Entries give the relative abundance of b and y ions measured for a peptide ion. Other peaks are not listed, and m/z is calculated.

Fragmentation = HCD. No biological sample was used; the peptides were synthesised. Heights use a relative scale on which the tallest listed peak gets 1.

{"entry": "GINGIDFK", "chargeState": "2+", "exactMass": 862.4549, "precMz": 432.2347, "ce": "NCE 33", "peak_list": [[147.11, 0.455, "y1"], [171.11, 0.342, "b2"], [285.16, 0.231, "b3"], [294.18, 1.000, "y2"], [342.18, 0.030, "b4"], [409.21, 0.470, "y3"], [522.29, 0.072, "y4"], [579.31, 0.258, "y5"], [693.36, 0.535, "y6"]]}

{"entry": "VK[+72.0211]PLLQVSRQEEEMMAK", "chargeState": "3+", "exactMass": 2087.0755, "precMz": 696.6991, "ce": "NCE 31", "peak_list": [[147.11, 0.220, "y1"], [218.15, 0.160, "y2"], [300.19, 0.521, "b2"], [305.14, 0.005, "y5 2+"], [349.19, 0.109, "y3"], [376.24, 0.006, "b6 2+"], [469.29, 0.012, "b8 2+"], [480.23, 0.046, "y4"], [576.26, 0.011, "y9 2+"], [609.27, 0.036, "y5"], [619.78, 0.020, "y10 2+"], [669.31, 0.030, "y11 2+"], [733.34, 0.035, "y12 2+"], [738.32, 0.038, "y6"], [789.88, 0.101, "y13 2+"], [846.43, 0.067, "y14 2+"], [867.36, 0.003, "y7"], [894.95, 1.000, "y15 2+"], [971.49, 0.005, "b16 2+"], [995.01, 0.028, "y16 2+"], [1151.52, 0.027, "y9"], [1238.55, 0.016, "y10"], [1578.76, 0.005, "y13"]]}

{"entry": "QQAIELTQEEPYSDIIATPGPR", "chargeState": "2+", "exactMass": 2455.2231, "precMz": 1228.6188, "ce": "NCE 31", "peak_list": [[175.12, 0.126, "y1"], [257.12, 0.304, "b2"], [272.17, 0.055, "y2"], [328.16, 0.551, "b3"], [426.25, 1.000, "y4"], [441.25, 0.154, "b4"], [527.29, 0.468, "y5"], [570.29, 0.329, "b5"], [595.31, 0.012, "y11 2+"], [598.33, 0.410, "y6"], [683.37, 0.146, "b6"], [708.36, 0.005, "y13 2+"], [711.41, 0.280, "y7"], [784.42, 0.109, "b7"], [824.50, 0.149, "y8"], [836.91, 0.016, "y15 2+"], [912.48, 0.019, "b8"], [939.53, 0.032, "y9"], [1026.56, 0.077, "y10"], [1041.52, 0.069, "b9"], [1100.56, 0.011, "y20 2+"], [1164.59, 0.009, "y21 2+"], [1170.56, 0.082, "b10"], [1189.62, 0.032, "y11"], [1286.67, 0.690, "y12"], [1415.72, 0.259, "y13"], [1430.68, 0.018, "b12"], [1544.76, 0.148, "y14"], [1672.82, 0.131, "y15"], [1773.87, 0.111, "y16"], [1886.95, 0.038, "y17"]]}

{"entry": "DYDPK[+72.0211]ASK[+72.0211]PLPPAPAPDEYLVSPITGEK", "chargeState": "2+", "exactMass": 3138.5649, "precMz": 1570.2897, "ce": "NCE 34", "peak_list": [[434.22, 0.498, "y4"], [644.36, 0.857, "y6"], [731.39, 0.832, "y7"], [830.46, 0.427, "y8"], [940.99, 0.789, "y18 2+"], [1049.48, 1.000, "b8"], [1615.82, 0.685, "y15"], [1880.96, 0.752, "y18"]]}

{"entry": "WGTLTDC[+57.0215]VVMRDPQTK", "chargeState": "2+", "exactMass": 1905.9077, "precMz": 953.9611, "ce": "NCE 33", "peak_list": [[147.11, 0.186, "y1"], [244.11, 0.212, "b2"], [248.16, 0.357, "y2"], [345.16, 0.392, "b3"], [473.27, 1.000, "y4"], [744.40, 0.164, "y6"], [781.89, 0.073, "y13 2+"], [875.44, 0.269, "y7"], [974.51, 0.336, "y8"], [1073.58, 0.186, "y9"], [1233.61, 0.428, "y10"], [1319.62, 0.089, "b11"], [1348.63, 0.438, "y11"], [1434.65, 0.916, "b12"], [1449.68, 0.486, "y12"], [1562.77, 0.097, "y13"]]}

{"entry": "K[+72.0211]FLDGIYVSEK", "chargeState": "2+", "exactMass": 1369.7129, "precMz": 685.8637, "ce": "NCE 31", "peak_list": [[147.11, 0.904, "y1"], [276.16, 0.154, "y2"], [313.16, 0.045, "y5 2+"], [348.19, 1.000, "b2"], [363.19, 0.611, "y3"], [398.22, 0.080, "y7 2+"], [461.28, 0.407, "b3"], [462.26, 0.566, "y4"], [504.77, 0.120, "b8 2+"], [512.27, 0.111, "y9 2+"], [576.30, 0.130, "b4"], [625.32, 0.383, "y5"], [738.40, 0.098, "y6"], [795.42, 0.594, "y7"], [909.47, 0.154, "b7"], [910.45, 0.743, "y8"], [1008.54, 0.066, "b8"], [1023.54, 0.749, "y9"], [1170.60, 0.598, "y10"]]}

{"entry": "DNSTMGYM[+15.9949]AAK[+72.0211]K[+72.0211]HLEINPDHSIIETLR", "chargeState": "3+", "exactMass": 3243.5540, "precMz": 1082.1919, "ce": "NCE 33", "peak_list": [[175.12, 0.420, "y1"], [230.08, 0.628, "b2"], [288.20, 0.136, "y2"], [317.11, 0.153, "b3"], [389.25, 0.198, "y3"], [418.16, 0.071, "b4"], [484.78, 0.197, "y8 2+"], [518.29, 0.145, "y4"], [590.82, 0.233, "y10 2+"], [631.38, 0.293, "y5"], [647.84, 0.088, "y11 2+"], [744.46, 0.117, "y6"], [825.45, 0.111, "y14 2+"], [831.49, 0.398, "y7"], [893.98, 0.329, "y15 2+"], [968.55, 0.893, "y8"], [994.03, 0.310, "y16 2+"], [1083.58, 0.130, "y9"], [1094.09, 0.254, "y17 2+"], [1129.61, 0.372, "y18 2+"], [1165.13, 0.434, "y19 2+"], [1180.63, 1.000, "y10"], [1238.65, 0.242, "y20 2+"], [1294.68, 0.550, "y11"], [1320.18, 0.119, "y21 2+"], [1348.69, 0.335, "y22 2+"], [1407.76, 0.315, "y12"], [1414.21, 0.150, "y23 2+"], [1536.80, 0.387, "y13"], [1649.89, 0.222, "y14"], [1786.94, 0.257, "y15"], [1987.06, 0.047, "y16"]]}

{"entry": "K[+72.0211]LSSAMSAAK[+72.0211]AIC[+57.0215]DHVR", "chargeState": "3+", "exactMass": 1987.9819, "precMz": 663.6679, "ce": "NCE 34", "peak_list": [[175.12, 0.643, "y1"], [201.12, 0.511, "b3 2+"], [206.13, 0.041, "y3 2+"], [274.19, 0.267, "y2"], [314.21, 0.589, "b2"], [401.24, 0.541, "b3"], [411.25, 1.000, "y3"], [460.23, 0.070, "b9 2+"], [488.27, 0.041, "b4"], [526.27, 0.385, "y4"], [559.31, 0.125, "b5"], [690.35, 0.114, "b6"], [777.38, 0.115, "b7"], [848.42, 0.750, "b8"], [858.41, 0.070, "b15 2+"], [919.46, 0.183, "b9"]]}